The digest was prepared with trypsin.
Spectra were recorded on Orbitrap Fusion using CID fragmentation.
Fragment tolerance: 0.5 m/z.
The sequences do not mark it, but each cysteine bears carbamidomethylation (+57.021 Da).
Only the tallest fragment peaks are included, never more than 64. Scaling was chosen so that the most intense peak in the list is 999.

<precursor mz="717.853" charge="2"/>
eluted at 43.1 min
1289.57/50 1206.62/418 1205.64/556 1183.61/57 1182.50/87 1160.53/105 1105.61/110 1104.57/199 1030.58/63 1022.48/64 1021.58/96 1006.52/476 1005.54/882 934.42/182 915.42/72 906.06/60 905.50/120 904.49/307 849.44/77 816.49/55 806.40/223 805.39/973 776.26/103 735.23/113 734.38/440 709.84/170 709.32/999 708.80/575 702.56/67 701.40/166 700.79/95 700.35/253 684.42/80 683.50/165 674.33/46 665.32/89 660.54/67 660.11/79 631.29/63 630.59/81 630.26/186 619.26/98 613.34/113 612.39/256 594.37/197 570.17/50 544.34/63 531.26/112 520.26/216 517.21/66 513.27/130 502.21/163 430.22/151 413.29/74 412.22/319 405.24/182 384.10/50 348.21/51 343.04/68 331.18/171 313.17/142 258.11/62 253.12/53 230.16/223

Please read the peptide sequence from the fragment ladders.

Neutral mass 1433.691 Da (precursor m/z 717.853, 2+).

Stepping through the y ions from the C-terminus, beginning from water plus a proton (19.018):
y ion 348.21: +329.19 = an unread stretch
y ion 405.24: +57.03 = G
y ion 520.26: +115.02 = D
y ion 619.26: +99.00 = V
y ion 734.38: +115.12 = D
y ion 805.39: +71.01 = A
y ion 904.49: +99.10 = V
y ion 1005.54: +101.05 = T
y ion 1104.57: +99.03 = V
y ion 1205.64: +101.07 = T
Subtract the last y ion from the whole peptide (MH+): 229.06 = a gap that may be D + N, or K/Q + T (this step gives no order)

Series: b; read from: N-terminus; start: a proton (1.007):
b2 230.16: +229.15 = a gap that may be D + N, or K/Q + T (this step gives no order)
b3 331.18: +101.02 = T
b4 430.22: +99.04 = V
b5 531.26: +101.04 = T
b6 630.26: +99.00 = V
b ion 816.49: +186.23 = a gap that may be W, or A + D, or E + G, or S + V (this step gives no order)
b ion 915.42: +98.93 = V
b ion 1030.58: +115.16 = D

Putting the steps together: [229.15]TVTVADVDG[329.19]. This is not a full sequence.

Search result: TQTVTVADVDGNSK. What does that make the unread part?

229.15 Da is TQ, whose residues add up to 229.106.
329.19 Da is NSK, whose residues add up to 329.170.
Whole peptide: calculated 1433.700 Da, measured 1433.691.

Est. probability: 99%
Peak annotations:
230.16	b2
313.17	b3-H2O
331.18	b3
348.21	y3
405.24	y4
412.22	b4-H2O
430.22	b4
502.21	y5-H2O
513.27	b5-H2O
520.26	y5
531.26	b5
594.37	y12-H2O++
612.39	b6-H2O
619.26	y6
630.26	b6
708.80	p-H2O++
734.38	y7
735.23	y7 iso1
805.39	y8
806.40	y8 iso1
816.49	b8
904.49	y9
905.50	y9 iso1
915.42	b9
1005.54	y10
1006.52	y10 iso1
1030.58	b10
1104.57	y11
1105.61	y11 iso1
1205.64	y12
1206.62	y12 iso1